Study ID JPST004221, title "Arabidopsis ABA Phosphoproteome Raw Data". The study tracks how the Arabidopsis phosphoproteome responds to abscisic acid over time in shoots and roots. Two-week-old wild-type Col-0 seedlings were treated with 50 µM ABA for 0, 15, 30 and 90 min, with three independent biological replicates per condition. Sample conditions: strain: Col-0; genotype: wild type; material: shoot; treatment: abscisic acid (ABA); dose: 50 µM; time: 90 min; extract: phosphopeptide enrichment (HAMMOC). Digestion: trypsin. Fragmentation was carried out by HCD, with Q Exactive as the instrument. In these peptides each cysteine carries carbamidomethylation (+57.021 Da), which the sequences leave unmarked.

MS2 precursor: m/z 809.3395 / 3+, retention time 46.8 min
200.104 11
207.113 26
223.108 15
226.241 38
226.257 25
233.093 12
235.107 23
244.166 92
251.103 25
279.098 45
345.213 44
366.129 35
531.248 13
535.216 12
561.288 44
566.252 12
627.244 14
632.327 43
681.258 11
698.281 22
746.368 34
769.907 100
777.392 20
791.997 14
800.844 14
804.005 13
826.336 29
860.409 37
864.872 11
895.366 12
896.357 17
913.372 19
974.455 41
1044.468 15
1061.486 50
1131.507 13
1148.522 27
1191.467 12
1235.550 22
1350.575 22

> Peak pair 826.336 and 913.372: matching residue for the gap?
The gap is 87.036, which matches serine (S), residue mass 87.032.

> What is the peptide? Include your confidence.
YDSFNAQSYDSSSNNNASETPK (high)

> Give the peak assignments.
244.166 (y2); 345.213 (y3); 561.288 (y5); 632.327 (y6); 746.368 (y7); 860.409 (y8); 974.455 (y9); 1061.486 (y10); 531.248 (y10++); 1148.522 (y11); 1235.550 (y12); 1350.575 (y13); 800.844 (y15++); 864.872 (y16++); 279.098 (b2); 366.129 (b3); 627.244 (b5); 698.281 (b6); 826.336 (b7); 913.372 (b8); 1191.467 (b10); 1044.468 (y10-NH3); 566.252 (y11-NH3++); 681.258 (b6-NH3); 895.366 (b8-H2O); 251.103 (a2); 200.104 (int AQ); 207.113 (int SF-CO); 235.107 (int SF)

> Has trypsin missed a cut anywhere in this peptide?
It has none.

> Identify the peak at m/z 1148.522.
m/z: 1148.522 | Ion: y11 | Description: the last 11 residues (SSNNNASETPK), charge 1+